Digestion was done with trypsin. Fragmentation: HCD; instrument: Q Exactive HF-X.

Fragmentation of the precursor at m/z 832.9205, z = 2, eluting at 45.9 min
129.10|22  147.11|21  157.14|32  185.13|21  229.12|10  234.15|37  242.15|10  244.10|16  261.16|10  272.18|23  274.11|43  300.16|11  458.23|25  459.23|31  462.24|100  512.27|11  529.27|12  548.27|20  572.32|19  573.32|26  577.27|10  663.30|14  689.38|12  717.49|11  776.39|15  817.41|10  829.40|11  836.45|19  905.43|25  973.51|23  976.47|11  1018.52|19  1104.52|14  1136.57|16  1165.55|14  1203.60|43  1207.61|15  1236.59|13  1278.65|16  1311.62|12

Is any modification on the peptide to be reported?
Negative.

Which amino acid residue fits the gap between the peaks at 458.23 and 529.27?
The spacing of 71.04 matches alanine (A), whose residue mass is 71.04.

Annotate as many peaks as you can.
147.11 (y1 +K), 234.15 (y2 +S), 462.24 (y4 +PM), 689.38 (y7 +AGV), 836.45 (y8 +F), 973.51 (y9 +H), 1136.57 (y10 +Y), 1207.61 (y11 +A), 1278.65 (y12 +A), 274.11 (b3 +SGE), 458.23 (b5 +IA), 529.27 (b6 +A), 829.40 (b8 +YH), 976.47 (b9 +F), 1104.52 (b11 +AG), 1203.60 (b12 +V), 129.10 (y1-H2O)

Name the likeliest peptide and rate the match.
SGEIAAYHFAGVPMSK (firm)
Another precursor seems to contribute: AIDQAM[+15.9949]IELDGTENK [z=2] - 185.13 (b2), 261.16 (y2), 300.16 (b3), 548.27 (y5), 663.30 (y6), 776.39 (y7), 905.43 (y8), 1018.52 (y9), 1165.55 (y10), 1236.59 (y11)